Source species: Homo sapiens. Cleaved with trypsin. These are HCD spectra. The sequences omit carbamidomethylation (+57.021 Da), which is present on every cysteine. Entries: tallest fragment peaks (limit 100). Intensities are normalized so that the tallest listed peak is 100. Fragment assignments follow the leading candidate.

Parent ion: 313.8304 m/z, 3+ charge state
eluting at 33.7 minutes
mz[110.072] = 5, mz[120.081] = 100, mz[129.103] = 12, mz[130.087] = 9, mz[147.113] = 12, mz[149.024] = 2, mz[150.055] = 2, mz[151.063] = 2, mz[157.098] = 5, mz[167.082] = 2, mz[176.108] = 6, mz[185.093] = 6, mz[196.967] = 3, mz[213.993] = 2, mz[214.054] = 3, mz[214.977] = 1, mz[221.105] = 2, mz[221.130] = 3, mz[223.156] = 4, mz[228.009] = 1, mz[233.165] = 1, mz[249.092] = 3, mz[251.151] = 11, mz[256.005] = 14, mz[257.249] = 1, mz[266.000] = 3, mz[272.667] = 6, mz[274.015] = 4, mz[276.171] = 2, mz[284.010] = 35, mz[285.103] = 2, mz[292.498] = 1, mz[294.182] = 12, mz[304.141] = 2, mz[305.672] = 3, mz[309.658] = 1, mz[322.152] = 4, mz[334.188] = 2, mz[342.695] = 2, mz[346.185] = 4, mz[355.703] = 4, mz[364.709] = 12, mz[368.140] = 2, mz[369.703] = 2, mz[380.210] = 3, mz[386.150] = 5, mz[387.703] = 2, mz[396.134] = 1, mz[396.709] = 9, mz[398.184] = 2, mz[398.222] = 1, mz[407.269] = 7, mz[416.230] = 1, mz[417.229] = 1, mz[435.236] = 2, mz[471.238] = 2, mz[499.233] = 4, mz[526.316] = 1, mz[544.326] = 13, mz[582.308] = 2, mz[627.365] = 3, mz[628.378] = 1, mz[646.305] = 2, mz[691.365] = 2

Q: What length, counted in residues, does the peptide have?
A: It has 7 residues.

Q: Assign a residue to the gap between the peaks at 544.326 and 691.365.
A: They sit 147.039 apart, and that matches methionine (M) with oxidation (residue mass 147.035).

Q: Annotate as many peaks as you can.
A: y_1 +K 147.113; y_2 +F 294.182; y_3 +L 407.269; y_4 +H 544.326; y_4²⁺ 272.667; y_5 +M(ox) 691.365; y_5²⁺ 346.185; y_6²⁺ +T 396.709; b_5 646.305; y_1-H2O 129.103; y_1-NH3 130.087; y_2-H2O 276.171; y_4-H2O 526.316; y_5-CH4SO 627.365; y_6-CH4SO²⁺ 364.709; y_6-H2O²⁺ 387.703; b_5-CH4SO 582.308; a_2 221.130; precursor-CH4SO³⁺ 292.498; HL-CO internal 223.156; TM(ox) internal 249.092; HL internal 251.151; M(ox)H internal 285.103; TM(ox)H-H2O internal 368.140; TM(ox)H internal 386.150; M(ox)HL internal 398.184; HLF internal 398.222; TM(ox)HL internal 499.233; immonium H 110.072; immonium F 120.081

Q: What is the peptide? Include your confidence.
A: {"FTM(ox)HLFK": "99%"}

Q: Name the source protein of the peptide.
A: Transmembrane protein 267 (TMEM267, Q0VDI3), residues 130 to 136.

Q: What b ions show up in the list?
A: b5.